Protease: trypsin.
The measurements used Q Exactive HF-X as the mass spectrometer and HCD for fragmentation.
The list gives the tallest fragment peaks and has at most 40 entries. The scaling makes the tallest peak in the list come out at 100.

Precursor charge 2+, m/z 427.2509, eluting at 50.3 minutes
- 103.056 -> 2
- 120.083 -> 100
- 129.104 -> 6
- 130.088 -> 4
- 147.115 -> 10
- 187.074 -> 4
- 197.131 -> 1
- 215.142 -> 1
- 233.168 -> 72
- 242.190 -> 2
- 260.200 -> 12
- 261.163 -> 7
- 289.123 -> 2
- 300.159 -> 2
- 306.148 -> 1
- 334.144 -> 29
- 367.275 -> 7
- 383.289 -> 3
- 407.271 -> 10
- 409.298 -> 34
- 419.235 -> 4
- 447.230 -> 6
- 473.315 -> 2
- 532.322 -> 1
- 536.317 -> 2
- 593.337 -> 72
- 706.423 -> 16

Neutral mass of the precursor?
Multiplying (m/z − 1.00728) by 2 gives a neutral mass of 852.487 Da.

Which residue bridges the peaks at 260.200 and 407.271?
Observed difference: 147.071. Matching residue: phenylalanine (F). Residue mass: 147.068.

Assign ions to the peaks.
147.12,y1 +K
260.20,y2 +L
407.27,y3 +F
536.32,y4 +E
593.34,y5 +G
706.42,y6 +I
261.16,b2 +FI
447.23,b4 +GE
129.10,y1-H2O
130.09,y1-NH3
242.19,y2-H2O
233.17,a2
419.24,a4
187.07,int GE
300.16,int IGE
334.14,int GEF
120.08,F immonium

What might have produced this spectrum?
FIGEFLK (85%); alternatively FLGEFIK (15%)
Mass alone cannot separate the I and L versions.

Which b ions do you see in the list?
b2 and b4.